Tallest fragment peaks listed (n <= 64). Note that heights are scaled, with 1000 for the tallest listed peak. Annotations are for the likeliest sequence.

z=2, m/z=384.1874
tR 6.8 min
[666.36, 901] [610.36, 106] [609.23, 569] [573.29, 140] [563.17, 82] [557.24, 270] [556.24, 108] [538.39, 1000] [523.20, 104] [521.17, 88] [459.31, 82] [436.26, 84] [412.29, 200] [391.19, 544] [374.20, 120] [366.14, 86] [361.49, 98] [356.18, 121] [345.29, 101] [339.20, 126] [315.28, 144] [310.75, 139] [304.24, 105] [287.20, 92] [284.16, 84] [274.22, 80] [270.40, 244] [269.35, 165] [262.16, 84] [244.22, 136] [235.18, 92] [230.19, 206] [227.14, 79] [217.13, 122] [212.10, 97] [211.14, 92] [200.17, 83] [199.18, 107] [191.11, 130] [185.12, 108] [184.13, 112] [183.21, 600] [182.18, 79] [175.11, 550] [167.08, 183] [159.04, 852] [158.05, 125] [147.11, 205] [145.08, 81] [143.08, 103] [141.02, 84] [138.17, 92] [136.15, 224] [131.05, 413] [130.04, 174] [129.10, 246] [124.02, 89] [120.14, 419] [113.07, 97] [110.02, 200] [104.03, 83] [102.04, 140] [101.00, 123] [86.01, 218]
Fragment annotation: 120.14 (imm(F)), 131.05 (a2), 141.02 (b2-H2O), 158.05 (y1-NH3), 159.04 (b2), 175.11 (y1), 212.10 (b3-H2O), 230.19 (b3), 304.24 (y2), 374.20 (y3-NH3), 391.19 (y3), 538.39 (y4), 609.23 (y5), 610.36 (y5 iso1), 666.36 (y6)
Top candidate: TGAFSER - 0.99
Modifications: none | Molecular formula: C32H50N10O12 | Mass error: -0.9 ppm | Matched intensity: 48% | Cleavages seen: 6 of 6 | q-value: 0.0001 | Source protein: Ras-related protein Rab-43 (RAB43, Q86YS6) | Protein positions: 40-46 | Species: Homo sapiens | Observed mass: 766.360 Da

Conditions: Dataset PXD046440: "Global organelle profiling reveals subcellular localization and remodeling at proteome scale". Species listed for the study: Homo sapiens and Human coronavirus OC43. The study maps the subcellular location of human proteins by immuno-capture of organelles and subcellular structures from HEK293 cells carrying CRISPR-introduced endogenous tags, followed by mass spectrometry. It also profiles how protein localization changes after infection with coronavirus OC43. A centrifugation-based nuclear/organelle/cytosol fractionation complements the immunoprecipitations. The sample: strain: HEK293; material: cells. enzyme=trypsin. Spectra were acquired by HCD fragmentation; the instrument was Orbitrap Fusion Lumos. Expect fragment mass errors of up to 0.5 m/z.